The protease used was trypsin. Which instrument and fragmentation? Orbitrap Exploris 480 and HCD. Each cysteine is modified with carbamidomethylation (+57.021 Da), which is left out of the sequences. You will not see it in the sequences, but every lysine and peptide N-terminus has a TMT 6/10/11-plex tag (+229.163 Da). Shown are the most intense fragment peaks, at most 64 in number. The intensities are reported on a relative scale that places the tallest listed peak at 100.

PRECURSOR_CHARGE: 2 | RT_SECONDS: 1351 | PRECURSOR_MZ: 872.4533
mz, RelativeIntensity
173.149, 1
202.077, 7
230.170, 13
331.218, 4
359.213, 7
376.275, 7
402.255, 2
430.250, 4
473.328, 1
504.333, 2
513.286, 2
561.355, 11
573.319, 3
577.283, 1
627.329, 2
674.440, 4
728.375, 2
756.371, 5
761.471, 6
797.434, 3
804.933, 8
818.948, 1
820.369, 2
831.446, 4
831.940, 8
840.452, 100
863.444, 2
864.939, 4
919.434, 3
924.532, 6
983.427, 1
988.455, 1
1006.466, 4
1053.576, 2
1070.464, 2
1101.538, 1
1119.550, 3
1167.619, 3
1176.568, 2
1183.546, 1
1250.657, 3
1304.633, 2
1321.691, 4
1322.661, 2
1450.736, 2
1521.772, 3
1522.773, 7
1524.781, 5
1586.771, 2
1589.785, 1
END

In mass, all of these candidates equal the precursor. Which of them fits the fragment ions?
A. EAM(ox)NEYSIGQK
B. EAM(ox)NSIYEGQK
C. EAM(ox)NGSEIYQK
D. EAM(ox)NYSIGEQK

A; EAM(ox)NEYSIGQK.

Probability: 0.99
Identified fragments:
| m/z | ion |
|---|---|
| 230.170 | tag ion |
| 331.218 | a1+ |
| 359.213 | b1+ |
| 376.275 | y1+ |
| 402.255 | a2+ |
| 430.250 | b2+ |
| 504.333 | y2+ |
| 513.286 | b3-CH4SO+ |
| 561.355 | y3+ |
| 577.283 | b3+ |
| 627.329 | b4-CH4SO+ |
| 674.440 | y4+ |
| 756.371 | b5-CH4SO+ |
| 761.471 | y5+ |
| 820.369 | b5+ |
| 840.452 | precursor-CH4SO++ |
| 863.444 | precursor-H2O++ |
| 919.434 | b6-CH4SO+ |
| 924.532 | y6+ |
| 983.427 | b6+ |
| 1006.466 | b7-CH4SO+ |
| 1053.576 | y7+ |
| 1070.464 | b7+ |
| 1119.550 | b8-CH4SO+ |
| 1167.619 | y8+ |
| 1176.568 | b9-CH4SO+ |
| 1183.546 | b8+ |
| 1250.657 | y9-CH4SO+ |
| 1304.633 | b10-CH4SO+ |
| 1321.691 | y10-CH4SO+ |